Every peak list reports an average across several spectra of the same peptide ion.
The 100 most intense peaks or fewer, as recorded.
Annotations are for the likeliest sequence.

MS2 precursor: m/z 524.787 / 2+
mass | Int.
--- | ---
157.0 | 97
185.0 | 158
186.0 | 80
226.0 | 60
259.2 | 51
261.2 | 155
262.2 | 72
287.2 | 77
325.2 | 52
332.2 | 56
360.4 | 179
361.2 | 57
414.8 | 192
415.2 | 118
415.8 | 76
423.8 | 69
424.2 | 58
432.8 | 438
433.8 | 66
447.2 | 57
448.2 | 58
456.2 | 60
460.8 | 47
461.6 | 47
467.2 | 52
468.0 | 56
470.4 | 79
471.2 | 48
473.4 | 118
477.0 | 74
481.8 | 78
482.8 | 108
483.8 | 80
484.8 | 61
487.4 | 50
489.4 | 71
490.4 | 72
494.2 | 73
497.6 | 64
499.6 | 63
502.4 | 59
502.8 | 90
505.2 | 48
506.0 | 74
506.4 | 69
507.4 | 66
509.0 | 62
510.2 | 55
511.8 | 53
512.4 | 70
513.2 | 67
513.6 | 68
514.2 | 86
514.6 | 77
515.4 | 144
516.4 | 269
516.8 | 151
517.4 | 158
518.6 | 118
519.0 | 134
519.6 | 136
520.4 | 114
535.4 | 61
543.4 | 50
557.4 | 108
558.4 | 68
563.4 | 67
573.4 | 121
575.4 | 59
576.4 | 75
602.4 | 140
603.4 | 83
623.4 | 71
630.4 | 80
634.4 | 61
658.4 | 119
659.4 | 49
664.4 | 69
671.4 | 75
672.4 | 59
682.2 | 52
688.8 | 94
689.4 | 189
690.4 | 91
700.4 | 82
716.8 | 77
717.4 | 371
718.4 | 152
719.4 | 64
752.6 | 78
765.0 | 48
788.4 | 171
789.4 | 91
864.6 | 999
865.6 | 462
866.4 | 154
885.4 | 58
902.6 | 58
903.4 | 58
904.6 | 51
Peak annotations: y2 261.2; b3 332.2; y3 360.4; y3+i 361.2; y7^2 432.8; b4 447.2; y4 473.4; b5 576.4; y5 602.4; b6-H2O 671.4; b6 689.4; b6+i 690.4; y6-NH3 700.4; y6 717.4; y6+i 718.4; b7 788.4; b7+i 789.4; y7 864.6; y7+i 865.6; b8 902.6
Interpretation: ALFDEIVNK
Est. probability: 99%
PTMs: none | Theoretical neutral mass: 1047.5601 Da | Order taken from the database: A1-L2

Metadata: The biological source of the sample is Danio rerio. The technique used to fragment the peptides was CID. MS2 resolution: low (0.5 m/z tolerance).